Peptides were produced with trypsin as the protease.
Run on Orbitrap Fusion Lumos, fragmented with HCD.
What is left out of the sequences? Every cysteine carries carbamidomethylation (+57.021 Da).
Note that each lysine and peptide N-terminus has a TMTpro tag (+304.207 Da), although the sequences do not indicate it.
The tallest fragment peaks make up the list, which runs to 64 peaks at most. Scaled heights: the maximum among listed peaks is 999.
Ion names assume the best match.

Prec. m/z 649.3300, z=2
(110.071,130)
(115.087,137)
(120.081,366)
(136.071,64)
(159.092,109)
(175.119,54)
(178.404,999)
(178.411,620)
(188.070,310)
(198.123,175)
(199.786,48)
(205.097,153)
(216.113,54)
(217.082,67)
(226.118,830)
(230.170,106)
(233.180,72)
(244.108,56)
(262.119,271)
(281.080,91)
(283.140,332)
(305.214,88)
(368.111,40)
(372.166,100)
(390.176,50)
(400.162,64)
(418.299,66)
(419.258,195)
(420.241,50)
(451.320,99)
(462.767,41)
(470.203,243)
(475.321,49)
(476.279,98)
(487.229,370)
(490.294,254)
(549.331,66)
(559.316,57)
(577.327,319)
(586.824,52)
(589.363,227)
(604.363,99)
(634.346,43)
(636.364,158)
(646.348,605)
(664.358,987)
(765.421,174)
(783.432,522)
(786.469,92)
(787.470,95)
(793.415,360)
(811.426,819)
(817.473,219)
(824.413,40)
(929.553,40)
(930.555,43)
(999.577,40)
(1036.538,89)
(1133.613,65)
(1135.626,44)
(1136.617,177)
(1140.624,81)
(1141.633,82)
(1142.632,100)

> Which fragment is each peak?
y1 = 205.097, y2 = 262.119, y3 = 390.176, y4 = 487.229, b1 = 419.258, b2 = 490.294, b3 = 577.327, b4 = 664.358, b5 = 811.426, b7 = 1036.538, y2-H2O = 244.108, y3-H2O = 372.166, y4-NH3 = 470.203, b3-H2O = 559.316, b4-H2O = 646.348, b5-H2O = 793.415, a3 = 549.331, a4 = 636.364, a5 = 783.432, int. PQ-CO = 198.123, int. PQ = 226.118, int. PQG = 283.140, immonium F = 120.081, immonium W = 159.092, whole tag = 305.214

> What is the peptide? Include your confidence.
1. NASSFPQGW (near certain, 99%)

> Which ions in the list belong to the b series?
b1, b2, b3, b4, b5 and b7.

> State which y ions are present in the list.
y1, y2, y3 and y4.